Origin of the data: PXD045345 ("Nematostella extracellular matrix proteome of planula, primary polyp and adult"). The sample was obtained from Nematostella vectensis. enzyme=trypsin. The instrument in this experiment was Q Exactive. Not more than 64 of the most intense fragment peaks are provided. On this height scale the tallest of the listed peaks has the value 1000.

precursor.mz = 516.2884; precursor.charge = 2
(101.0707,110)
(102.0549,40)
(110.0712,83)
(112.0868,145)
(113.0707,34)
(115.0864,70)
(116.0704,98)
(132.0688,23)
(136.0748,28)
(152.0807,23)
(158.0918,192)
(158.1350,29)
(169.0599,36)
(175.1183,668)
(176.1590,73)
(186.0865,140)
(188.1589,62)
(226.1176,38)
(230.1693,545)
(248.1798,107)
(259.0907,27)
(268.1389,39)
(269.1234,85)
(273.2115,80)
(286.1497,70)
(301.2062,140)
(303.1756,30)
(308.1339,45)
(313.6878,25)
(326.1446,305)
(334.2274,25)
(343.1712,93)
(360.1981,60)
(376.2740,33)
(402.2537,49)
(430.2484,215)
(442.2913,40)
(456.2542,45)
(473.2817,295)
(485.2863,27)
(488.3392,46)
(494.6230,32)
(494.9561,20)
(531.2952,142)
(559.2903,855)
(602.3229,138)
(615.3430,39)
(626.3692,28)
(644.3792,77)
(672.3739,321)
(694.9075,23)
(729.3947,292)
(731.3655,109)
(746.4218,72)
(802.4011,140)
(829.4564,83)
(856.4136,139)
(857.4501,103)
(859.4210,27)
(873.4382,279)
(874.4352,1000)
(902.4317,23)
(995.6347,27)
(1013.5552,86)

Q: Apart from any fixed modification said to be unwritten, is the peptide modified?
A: Yes. To report: a TMT 6/10/11-plex tag on the N-terminus.

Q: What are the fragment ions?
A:
y1: 175.1183
y2: 303.1756
y3: 360.1981
y4: 473.2817
y5: 602.3229
y6: 731.3655
b1: 301.2062
b2: 430.2484
b3: 559.2903
b4: 672.3739
b5: 729.3947
b6: 857.4501
y1-17: 158.0918
y2-17: 286.1497
y3-17: 343.1712
y4-17: 456.2542
a1: 273.2115
a2: 402.2537
a3: 531.2952
a4: 644.3792
a6: 829.4564
int. GQ: 186.0865
int. EE: 259.0907
Q immonium: 101.0707
E immonium: 102.0549
R-17 immonium: 112.0868
whole tag: 230.1693

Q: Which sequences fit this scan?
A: {"(tmt)-AEEIGQR": "99%"}

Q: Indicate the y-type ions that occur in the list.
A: y1, y2, y3, y4, y5 and y6.

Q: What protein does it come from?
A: Microtubule-actin cross-linking factor 1 (NEMVEDRAFT_v1g189121, A7SF35), residues 10 to 16.

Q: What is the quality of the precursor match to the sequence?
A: The computed m/z is 516.2878; the error is therefore +1.2 ppm.